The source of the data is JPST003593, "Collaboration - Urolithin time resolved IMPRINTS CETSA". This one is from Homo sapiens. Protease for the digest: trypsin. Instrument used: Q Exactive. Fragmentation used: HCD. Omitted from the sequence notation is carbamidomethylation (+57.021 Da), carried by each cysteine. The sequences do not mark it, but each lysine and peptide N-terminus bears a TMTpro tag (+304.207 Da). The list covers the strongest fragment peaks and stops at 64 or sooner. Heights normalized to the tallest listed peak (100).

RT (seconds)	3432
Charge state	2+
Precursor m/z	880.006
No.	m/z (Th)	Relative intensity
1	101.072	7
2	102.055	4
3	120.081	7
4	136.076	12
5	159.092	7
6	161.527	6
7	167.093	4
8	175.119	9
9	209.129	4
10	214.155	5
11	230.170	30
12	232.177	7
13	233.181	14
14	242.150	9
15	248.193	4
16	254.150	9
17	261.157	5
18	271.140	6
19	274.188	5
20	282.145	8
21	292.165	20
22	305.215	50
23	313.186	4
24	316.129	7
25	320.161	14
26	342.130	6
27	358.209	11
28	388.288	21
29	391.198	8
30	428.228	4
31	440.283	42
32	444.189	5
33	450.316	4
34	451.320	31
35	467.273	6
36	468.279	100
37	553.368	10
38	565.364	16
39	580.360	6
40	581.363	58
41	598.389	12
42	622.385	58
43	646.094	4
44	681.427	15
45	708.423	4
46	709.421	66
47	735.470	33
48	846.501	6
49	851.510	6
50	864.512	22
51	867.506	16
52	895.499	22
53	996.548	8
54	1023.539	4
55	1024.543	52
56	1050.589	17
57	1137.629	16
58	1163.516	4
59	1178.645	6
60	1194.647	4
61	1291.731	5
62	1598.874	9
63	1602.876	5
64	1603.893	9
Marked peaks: y1 (451.32) | y2 (565.36) | y3 (622.39) | y4 (735.47) | y5 (864.51) | y6 (1050.59) | y7 (1178.65) | y8 (1291.73) | b1 (468.28) | b2 (581.36) | b3 (709.42) | b4 (895.50) | b5 (1024.54) | b6 (1137.63) | b7 (1194.65) | y5-H2O (846.50) | a1 (440.28) | a2 (553.37) | a3 (681.43) | a4 (867.51) | a5 (996.55) | int LQ-CO (214.16) | int LQ (242.15) | int WE (316.13) | int LQW (428.23) | int QWE (444.19) | immonium Q (101.07) | immonium E (102.06) | immonium Y (136.08) | immonium W (159.09) | cleaved tag (305.22)
Assignment: YLQWEIGNK
Chance of being right: 99%
Share of listed intensity explained: 72% | Bond coverage: 8 of 8 | Precursor neutral mass: 1757.997 Da | Stretches of unproven order: none